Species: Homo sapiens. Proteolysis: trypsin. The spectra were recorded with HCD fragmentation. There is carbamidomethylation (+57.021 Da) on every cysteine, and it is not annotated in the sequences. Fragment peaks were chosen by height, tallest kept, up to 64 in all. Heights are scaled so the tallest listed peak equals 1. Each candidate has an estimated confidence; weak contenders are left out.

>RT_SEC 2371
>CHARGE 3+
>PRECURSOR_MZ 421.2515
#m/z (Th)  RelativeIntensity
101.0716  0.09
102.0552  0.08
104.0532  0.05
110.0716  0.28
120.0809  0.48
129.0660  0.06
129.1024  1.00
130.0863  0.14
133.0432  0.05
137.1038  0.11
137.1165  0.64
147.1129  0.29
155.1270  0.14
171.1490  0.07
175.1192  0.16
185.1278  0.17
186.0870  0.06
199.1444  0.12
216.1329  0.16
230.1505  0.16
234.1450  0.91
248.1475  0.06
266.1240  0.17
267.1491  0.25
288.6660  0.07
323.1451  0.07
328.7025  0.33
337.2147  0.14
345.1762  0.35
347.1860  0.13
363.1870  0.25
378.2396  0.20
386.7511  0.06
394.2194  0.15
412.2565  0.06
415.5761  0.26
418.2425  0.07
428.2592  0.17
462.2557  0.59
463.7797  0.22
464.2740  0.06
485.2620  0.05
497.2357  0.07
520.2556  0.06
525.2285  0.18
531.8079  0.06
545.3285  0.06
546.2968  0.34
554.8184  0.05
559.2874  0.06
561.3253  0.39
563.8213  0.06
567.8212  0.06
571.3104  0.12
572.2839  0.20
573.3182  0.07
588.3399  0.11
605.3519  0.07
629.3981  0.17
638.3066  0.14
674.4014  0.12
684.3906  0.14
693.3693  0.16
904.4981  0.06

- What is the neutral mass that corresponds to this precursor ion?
  Multiplying (m/z − 1.00728) by 3 gives a neutral mass of 1260.733 Da.

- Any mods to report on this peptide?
  No modifications to list.

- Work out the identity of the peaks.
  * 129.1024 = y1-H2O
* 234.1450 = y2
* 462.2557 = y4
* 561.3253 = y5
* 345.1762 = y3-H2O
* 328.7025 = y6-H2O(2+)
* 147.1129 = y1
* 415.5761 = precursor-NH3(3+)
* 363.1870 = y3
* 216.1329 = y2-H2O
* 230.1505 = b2
* 684.3906 = b6-NH3
* 130.0863 = y1-NH3
* 571.3104 = b5-NH3
* 588.3399 = b5
* 102.0552 = imm E
* 904.4981 = y8

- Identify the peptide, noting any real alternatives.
  KTKTEIVVESK (confident)

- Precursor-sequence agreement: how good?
  The calculated m/z equals 421.2502; accordingly, the error equals +3.0 ppm.

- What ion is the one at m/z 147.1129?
  That's y1 at m/z 147.1129, in other words the last residue (K), charge 1+.

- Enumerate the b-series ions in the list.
  b2 and b5.

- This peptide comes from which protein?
  Synemin (SYNM, O15061), residues 681 to 691.